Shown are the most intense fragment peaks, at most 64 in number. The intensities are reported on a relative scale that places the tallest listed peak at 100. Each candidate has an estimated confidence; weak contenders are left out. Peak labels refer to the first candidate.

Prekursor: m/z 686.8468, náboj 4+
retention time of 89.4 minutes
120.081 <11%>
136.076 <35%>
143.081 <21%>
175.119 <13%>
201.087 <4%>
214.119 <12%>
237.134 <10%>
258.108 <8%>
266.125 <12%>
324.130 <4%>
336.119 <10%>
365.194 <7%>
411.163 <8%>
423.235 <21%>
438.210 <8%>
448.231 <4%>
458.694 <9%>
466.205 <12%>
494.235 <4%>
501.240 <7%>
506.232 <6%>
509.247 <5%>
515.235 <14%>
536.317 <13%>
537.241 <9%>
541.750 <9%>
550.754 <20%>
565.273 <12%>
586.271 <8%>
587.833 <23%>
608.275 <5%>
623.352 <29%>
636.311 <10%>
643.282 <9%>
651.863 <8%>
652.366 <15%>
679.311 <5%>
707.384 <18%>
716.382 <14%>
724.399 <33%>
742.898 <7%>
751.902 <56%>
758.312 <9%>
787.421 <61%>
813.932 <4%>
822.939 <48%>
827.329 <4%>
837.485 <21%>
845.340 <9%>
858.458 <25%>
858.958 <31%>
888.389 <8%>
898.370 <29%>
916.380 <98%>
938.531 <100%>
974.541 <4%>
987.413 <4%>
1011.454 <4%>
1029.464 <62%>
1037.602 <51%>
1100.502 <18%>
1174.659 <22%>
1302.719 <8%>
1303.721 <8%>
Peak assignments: 175.119 = y1 +R; 423.235 = y3 +FT; 536.317 = y4 +L; 623.352 = y5 +S; 724.399 = y6 +T; 837.485 = y7 +L; 938.531 = y8 +T; 1037.602 = y9 +V; 1174.659 = y10 +H; 587.833 = y10++; 1302.719 = y12 +GA; 651.863 = y12++; 716.382 = y13++ +E; 751.902 = y14++ +A; 787.421 = y15++ +A; 822.939 = y16++ +A; 858.458 = y17++ +A; 336.119 = b3 +DGY; 643.282 = b6 +VAH; 758.312 = b7 +D; 845.340 = b8 +S; 916.380 = b9 +A; 458.694 = b9++; 1029.464 = b10 +L; 515.235 = b10++; 1100.502 = b11 +A; 550.754 = b11++; 586.271 = b12++ +A; 742.898 = y14-H2O++; 813.932 = y16-H2O++; 827.329 = b8-H2O; 898.370 = b9-H2O; 1011.454 = b10-H2O; 541.750 = b11-H2O++; 888.389 = a9; 143.081 = int AA; 201.087 = int AE; 214.119 = int AAA; 237.134 = int HV; 258.108 = int AEG; 266.125 = int GAH; 324.130 = int AHD; 365.194 = int GAHV; 411.163 = int AHDS; 120.081 = imm(F); 136.076 = imm(Y); 858.958 = y17++ isotope; 1303.721 = y12 isotope
Candidate: DGYVAHDSALAAAAEGAHVTLTSLFTR (prob. 99%)
Error: +0.6 ppm
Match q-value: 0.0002
Protein match: Glutamate synthase (THSYN_22505, A0A2K8UD26)
Taxon: Candidatus Thiodictyon
Neutral mass: 2743.358 Da
Residues whose order the peaks leave open: D1-Y3, V4-H6, G16-A17, F25-T26

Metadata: Biological source: Candidatus Thiodictyon syntrophicum str. Cad16. Conditions of this sample: strain: Cad16T; genome: GCA_002813775.1; material: cells from in situ dialysis bag culture; medium: autotrophic Pfennig's medium II; setting: Lake Cadagno chemocline, in situ. Protein cleavage by trypsin. For these measurements the instrument was Q Exactive and fragmentation was done by HCD.